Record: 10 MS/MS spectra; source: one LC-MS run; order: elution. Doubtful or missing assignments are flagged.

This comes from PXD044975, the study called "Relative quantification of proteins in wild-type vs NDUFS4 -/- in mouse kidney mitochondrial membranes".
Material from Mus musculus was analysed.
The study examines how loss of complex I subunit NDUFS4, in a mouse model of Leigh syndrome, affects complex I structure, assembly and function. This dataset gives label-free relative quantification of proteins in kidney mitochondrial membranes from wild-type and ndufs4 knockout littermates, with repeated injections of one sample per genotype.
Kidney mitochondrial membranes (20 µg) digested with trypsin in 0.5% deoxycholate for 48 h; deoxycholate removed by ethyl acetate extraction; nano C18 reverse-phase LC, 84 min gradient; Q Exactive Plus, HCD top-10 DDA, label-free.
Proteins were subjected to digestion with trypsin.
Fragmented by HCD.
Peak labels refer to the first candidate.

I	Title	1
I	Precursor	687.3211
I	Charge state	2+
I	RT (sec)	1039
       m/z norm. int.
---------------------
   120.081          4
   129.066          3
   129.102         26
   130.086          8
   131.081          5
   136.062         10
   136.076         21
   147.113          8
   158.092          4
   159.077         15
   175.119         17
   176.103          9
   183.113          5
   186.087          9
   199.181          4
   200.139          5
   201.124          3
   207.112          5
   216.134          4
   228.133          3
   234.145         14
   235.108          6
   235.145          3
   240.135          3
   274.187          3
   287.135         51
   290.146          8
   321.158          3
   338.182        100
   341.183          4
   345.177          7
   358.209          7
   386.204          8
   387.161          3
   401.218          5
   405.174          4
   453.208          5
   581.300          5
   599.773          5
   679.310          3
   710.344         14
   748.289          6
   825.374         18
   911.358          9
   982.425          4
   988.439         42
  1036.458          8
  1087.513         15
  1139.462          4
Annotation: y1 +R (175.12); y2 +Y (338.18); y3 +D (453.21); y4 +K (581.30); y5 +E (710.34); y6 +D (825.37); y7 +Y (988.44); y8 +V (1087.51); b2 +TG (159.08); b3 +Q (287.14); b4 +V (386.20); b9 (1036.46); y1-17 (158.09); y2-17 (321.16); y9-17(2+) (599.77); a2 (131.08); a4 (358.21); GQ internal (186.09); QV-28 internal (200.14); QV internal (228.13); imm. Y (136.08)
Candidate peptides:
1. TGQVYDEKDYR, very strong, 99%
Stretches of unproven order: T1-G2

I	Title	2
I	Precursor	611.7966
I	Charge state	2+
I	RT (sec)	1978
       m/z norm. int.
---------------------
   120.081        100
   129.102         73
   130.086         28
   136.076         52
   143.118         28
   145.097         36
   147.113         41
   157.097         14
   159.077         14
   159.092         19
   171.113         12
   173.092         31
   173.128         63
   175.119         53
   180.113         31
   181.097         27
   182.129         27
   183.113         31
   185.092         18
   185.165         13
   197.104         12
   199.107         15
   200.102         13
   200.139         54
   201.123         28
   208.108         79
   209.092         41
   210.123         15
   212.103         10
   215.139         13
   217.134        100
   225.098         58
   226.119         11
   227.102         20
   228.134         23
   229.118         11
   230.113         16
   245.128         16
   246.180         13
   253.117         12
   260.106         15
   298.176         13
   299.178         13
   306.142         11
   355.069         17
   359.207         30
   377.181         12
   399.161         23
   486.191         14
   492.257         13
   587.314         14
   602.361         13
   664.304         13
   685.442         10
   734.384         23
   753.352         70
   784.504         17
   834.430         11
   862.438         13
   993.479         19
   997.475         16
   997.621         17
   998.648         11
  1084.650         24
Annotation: y4 (399.16); y5 +S (486.19); y8 +PGL (753.35); y8(2+) (377.18); y10 +PF (997.48); b2 +QP (226.12); b2-18 (208.11); b2-17 (209.09); b3-17 (306.14); PGLSH internal (492.26); imm. F (120.08)
Candidate peptides:
1. QPPFPGLSHGDA, moderate, 75%

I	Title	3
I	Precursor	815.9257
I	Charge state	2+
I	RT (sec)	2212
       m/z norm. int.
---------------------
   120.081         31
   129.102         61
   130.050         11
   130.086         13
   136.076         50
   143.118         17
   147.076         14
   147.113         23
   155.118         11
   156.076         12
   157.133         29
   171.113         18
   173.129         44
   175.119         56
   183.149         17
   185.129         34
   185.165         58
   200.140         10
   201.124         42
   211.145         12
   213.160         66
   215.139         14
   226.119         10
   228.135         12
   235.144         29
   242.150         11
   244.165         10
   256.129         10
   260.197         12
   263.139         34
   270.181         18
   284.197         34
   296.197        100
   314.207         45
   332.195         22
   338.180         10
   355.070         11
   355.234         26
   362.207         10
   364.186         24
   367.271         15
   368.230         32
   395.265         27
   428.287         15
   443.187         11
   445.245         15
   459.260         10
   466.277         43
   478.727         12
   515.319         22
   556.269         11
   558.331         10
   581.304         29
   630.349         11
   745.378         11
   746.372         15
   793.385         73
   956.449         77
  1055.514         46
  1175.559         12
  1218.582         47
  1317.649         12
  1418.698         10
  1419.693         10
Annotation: y1 +R (175.12); y2 +Y (338.18); y3 +K (466.28); y4 +D (581.30); y6 +PD (793.39); y7 +Y (956.45); y7(2+) (478.73); y8 +V (1055.51); y9 +Y (1218.58); y10 +V (1317.65); y11 +T (1418.70); b2 +VL (213.16); b3 +T (314.21); b3-18 (296.20); b4-18 (395.27); b5-18 (558.33); a2 (185.17); TV-28 internal (173.13); TV internal (201.12); LT internal (215.14); VY-28 internal (235.14); VY internal (263.14); VYV internal (362.21); TVY internal (364.19); imm. Y (136.08); y11+i (1419.69)
Candidate peptides:
1. VLTVYVYPDDKYR, very strong, 99%
Stretches of unproven order: V1-L2, P8-D9

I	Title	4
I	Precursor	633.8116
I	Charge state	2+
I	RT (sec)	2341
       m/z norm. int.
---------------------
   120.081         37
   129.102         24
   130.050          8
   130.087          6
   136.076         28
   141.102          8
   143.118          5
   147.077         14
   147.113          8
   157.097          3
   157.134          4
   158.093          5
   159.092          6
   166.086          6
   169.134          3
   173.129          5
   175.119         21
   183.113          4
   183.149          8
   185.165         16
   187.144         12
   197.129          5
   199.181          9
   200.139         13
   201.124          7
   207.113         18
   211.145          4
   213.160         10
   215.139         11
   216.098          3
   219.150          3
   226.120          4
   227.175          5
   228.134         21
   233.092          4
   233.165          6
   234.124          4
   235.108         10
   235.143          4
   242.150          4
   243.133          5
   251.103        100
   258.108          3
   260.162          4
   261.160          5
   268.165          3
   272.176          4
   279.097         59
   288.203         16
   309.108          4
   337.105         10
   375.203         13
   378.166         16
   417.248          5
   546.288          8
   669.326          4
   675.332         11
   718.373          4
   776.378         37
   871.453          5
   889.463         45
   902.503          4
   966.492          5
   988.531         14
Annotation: y1 +R (175.12); y2 +L (288.20); y3 +E (417.25); y4 +E (546.29); y5 +E (675.33); y6 +T (776.38); y7 +L (889.46); y8 +V (988.53); b2 +DY (279.10); b3 +V (378.17); y1-17 (158.09); y7-18 (871.45); a2 (251.10); VL-28 internal (185.17); LT-28 internal (187.14); LT-18 internal (197.13); VL internal (213.16); LT internal (215.14); EL internal (243.13); imm. Y (136.08)
Candidate peptides:
1. DYVLTEEELR, very strong, 99%
Stretches of unproven order: D1-Y2

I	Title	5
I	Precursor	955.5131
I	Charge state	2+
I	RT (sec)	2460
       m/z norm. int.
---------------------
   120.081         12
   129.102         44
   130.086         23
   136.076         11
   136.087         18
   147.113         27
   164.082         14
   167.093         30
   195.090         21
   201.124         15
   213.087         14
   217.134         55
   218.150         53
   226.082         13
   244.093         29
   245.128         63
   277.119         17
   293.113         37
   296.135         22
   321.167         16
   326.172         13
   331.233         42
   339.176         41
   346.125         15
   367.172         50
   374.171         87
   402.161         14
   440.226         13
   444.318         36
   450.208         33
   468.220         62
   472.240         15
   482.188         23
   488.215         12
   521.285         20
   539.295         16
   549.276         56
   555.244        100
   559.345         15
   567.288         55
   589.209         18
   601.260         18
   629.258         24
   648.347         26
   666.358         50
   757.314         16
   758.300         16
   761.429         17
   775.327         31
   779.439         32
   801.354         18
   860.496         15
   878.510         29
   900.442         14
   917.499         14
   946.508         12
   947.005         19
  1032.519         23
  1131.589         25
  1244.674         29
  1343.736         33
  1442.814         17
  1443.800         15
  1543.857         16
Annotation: y1 +K (147.11); y2 +A (218.15); y3 +L (331.23); y4 +I (444.32); y5 +D (559.35); y8 +QTE (917.50); y9 +D (1032.52); y10 +V (1131.59); y11 +L (1244.67); y12 +V (1343.74); y13 +V (1442.81); y14 +T (1543.86); b4 (367.17); b5 +T (468.22); b6 +V (567.29); b7 +V (666.36); b8 +L (779.44); b9 +V (878.51); y1-18 (129.10); y1-17 (130.09); y2-17 (201.12); b5-18 (450.21); b6-18 (549.28); b7-18 (648.35); b8-18 (761.43); b9-18 (860.50); a4 (339.18); a5 (440.23); a6 (539.30); precursor-18(2+) (946.51); precursor-17(2+) (947.01); DQ internal (244.09); TGH internal (296.14); TED internal (346.13)
Candidate peptides:
1. ATGHTVVLVDQTEDILAK, very strong, 99%
Stretches of unproven order: A1-H4, Q11-E13

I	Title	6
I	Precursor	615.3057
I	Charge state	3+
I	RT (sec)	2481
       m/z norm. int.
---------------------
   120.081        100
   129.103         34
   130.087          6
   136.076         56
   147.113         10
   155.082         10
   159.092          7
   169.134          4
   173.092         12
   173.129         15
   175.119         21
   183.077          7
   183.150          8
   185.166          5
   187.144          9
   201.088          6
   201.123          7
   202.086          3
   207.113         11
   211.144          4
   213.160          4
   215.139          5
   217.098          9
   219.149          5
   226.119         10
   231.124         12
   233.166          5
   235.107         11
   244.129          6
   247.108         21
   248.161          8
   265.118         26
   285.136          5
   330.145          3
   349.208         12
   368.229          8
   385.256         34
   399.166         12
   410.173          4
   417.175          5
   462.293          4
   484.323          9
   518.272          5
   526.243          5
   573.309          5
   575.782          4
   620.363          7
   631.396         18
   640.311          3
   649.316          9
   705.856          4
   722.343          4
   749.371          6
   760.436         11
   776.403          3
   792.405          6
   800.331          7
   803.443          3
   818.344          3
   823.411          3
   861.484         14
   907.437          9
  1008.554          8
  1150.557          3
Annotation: y1 +R (175.12); y3 +PL (385.26); y4 +V (484.32); y5 +F (631.40); y6 +E (760.44); y7 +T (861.48); y8 +F (1008.55); y9(2+) +H (573.31); y12(2+) +YDK (776.40); y3-17 (368.23); b6-18 (818.34); b6-17(2+) (410.17); a2 (265.12); PL-28 internal (183.15); PL internal (211.14); DK internal (244.13); HF internal (285.14); imm. F (120.08); imm. Y (136.08)
Candidate peptides:
1. EYYDKHFTEFVPLR, very strong, 99%
Stretches of unproven order: E1-Y2, Y3-K5, P12-L13

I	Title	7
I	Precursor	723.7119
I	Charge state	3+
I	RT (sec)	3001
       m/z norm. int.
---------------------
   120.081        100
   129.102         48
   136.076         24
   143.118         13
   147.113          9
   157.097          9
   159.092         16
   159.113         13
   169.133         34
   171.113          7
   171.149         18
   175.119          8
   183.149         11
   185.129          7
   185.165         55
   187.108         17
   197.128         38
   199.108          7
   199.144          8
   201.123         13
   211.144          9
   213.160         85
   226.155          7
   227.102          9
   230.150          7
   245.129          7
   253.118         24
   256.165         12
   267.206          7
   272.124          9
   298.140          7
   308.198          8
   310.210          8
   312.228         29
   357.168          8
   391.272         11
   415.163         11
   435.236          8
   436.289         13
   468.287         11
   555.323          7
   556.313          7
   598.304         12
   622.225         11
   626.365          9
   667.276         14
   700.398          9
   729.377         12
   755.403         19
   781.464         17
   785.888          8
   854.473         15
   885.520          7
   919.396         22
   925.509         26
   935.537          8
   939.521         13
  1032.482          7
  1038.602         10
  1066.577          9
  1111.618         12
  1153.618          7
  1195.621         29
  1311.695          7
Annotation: y1 +K (147.11); y5 (555.32); y6 +A (626.37); y7 +E (755.40); y8 +V (854.47); y9 +A (925.51); y10 +I (1038.60); y11 +D (1153.62); y13 +GT (1311.70); y16(2+) +GN[Deamidated]S (785.89); b2 +VL (213.16); b3 +V (312.23); y1-18 (129.10); y2-17 (201.12); a2 (185.17); VVG internal (256.17)
Candidate peptides:
1. VLVVGMGN[Deamidated]SGTDIAVEASHLAK, strong, 95%
Stretches of unproven order: V1-L2, V4-M6, G7-S9, G10-T11, S18-A21

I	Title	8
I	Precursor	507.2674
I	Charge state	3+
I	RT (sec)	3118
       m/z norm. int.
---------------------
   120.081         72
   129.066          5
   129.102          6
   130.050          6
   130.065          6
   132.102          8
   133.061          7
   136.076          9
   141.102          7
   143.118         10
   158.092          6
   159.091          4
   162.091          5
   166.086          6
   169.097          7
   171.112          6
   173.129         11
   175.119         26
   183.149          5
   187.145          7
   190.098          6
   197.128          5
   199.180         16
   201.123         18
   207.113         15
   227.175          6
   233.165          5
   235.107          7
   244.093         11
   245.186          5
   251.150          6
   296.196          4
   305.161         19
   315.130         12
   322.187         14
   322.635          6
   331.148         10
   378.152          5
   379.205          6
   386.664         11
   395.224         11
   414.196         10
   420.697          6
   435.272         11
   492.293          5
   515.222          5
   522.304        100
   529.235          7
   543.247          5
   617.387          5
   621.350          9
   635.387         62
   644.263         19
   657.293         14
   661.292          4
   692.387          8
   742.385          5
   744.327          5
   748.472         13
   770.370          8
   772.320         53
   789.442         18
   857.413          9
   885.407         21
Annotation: y1 +R (175.12); y2 +F (322.19); y3 +L (435.27); y4 +S (522.30); y5 +I (635.39); y6 +I (748.47); b4 (515.22); b5 +E (644.26); b5(2+) (322.64); b6 +Q (772.32); b6(2+) (386.66); b7 +I (885.41); y1-17 (158.09); y2-17 (305.16); b6-17(2+) (378.15); a6 (744.33); a7 (857.41); IS-28 internal (173.13); II-28 internal (199.18); IS internal (201.12); II internal (227.18); NREE internal (529.24); imm. F (120.08)
Candidate peptides:
1. N[Deamidated]NREEQIISLFR, weak, 60%
2. NN[Deamidated]REEQIISLFR, very weak, 35%
The doubt is over which residue is modified.

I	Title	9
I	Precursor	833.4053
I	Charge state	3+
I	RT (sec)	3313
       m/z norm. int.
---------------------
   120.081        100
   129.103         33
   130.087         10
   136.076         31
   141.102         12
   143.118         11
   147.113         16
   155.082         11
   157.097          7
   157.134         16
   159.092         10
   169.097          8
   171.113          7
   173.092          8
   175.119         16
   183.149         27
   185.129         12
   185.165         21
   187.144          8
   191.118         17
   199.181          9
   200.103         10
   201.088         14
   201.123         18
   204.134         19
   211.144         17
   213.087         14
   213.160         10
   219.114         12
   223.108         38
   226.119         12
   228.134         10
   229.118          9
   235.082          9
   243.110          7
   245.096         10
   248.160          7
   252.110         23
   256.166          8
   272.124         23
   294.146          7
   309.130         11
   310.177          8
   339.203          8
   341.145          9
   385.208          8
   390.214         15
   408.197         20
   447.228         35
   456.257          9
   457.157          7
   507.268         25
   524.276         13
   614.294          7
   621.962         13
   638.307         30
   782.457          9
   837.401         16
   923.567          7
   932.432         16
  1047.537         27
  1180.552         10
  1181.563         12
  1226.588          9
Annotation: y1 +K (147.11); y2 +T (248.16); y7 (837.40); y9 +PI (1047.54); y9(2+) (524.28); b2 +AL (185.13); y1-18 (129.10); y1-17 (130.09); a2 (157.13)
Candidate peptides:
1. ALEQGMELSGSSM[Oxidation]IPIMTEVETK picked at isotope +1, very weak, 35%
2. ALEQGM[Oxidation]ELSGSSMIPIMTEVETK picked at isotope +1, very weak, 25%
The doubt is over which residue is modified.

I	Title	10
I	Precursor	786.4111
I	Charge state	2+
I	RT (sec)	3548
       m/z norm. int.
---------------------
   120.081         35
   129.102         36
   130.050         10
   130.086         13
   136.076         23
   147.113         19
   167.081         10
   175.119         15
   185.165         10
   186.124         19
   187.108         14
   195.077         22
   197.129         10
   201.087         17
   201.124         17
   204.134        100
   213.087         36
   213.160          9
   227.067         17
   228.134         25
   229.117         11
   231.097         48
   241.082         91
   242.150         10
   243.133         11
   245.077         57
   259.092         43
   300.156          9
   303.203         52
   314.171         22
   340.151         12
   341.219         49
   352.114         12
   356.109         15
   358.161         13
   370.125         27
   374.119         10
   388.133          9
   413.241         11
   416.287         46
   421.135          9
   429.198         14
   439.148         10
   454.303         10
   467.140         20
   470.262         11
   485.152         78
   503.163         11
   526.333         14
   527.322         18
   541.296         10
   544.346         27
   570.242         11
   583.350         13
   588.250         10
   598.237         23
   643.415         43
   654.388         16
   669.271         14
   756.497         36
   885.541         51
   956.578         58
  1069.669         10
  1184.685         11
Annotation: y1 +K (147.11); y2 +G (204.13); y3 +V (303.20); y4 +L (416.29); y5 +Q (544.35); y6 +V (643.42); y7 +I (756.50); y8 +E (885.54); y9 +A (956.58); y10 +L (1069.67); y11 +D (1184.69); b2 +EE (259.09); b3 +E (388.13); b4 +D (503.16); y1-18 (129.10); y1-17 (130.09); y2-18 (186.12); y2-17 (187.11); y5-17 (527.32); y10-18(2+) (526.33); b2-18 (241.08); b3-18 (370.13); b4-18 (485.15); b5-18 (598.24); b6-18 (669.27); a2 (231.10); IV-28 internal (185.17); AE internal (201.09); DL-28 internal (201.12); IV internal (213.16); ED-18 internal (227.07); VQ internal (228.13); DL internal (229.12); QL internal (242.15); EI internal (243.13); ED internal (245.08); DLA internal (300.16); LAE internal (314.17); EDL-18 internal (340.15); IVQ internal (341.22); EED-18 internal (356.11); EDL internal (358.16); EED internal (374.12); AEIV internal (413.24); EDLA internal (429.20); IVQL internal (454.30); EIVQ internal (470.26)
Candidate peptides:
1. EEEDLAEIVQLVGK, very strong, 99%
Stretches of unproven order: none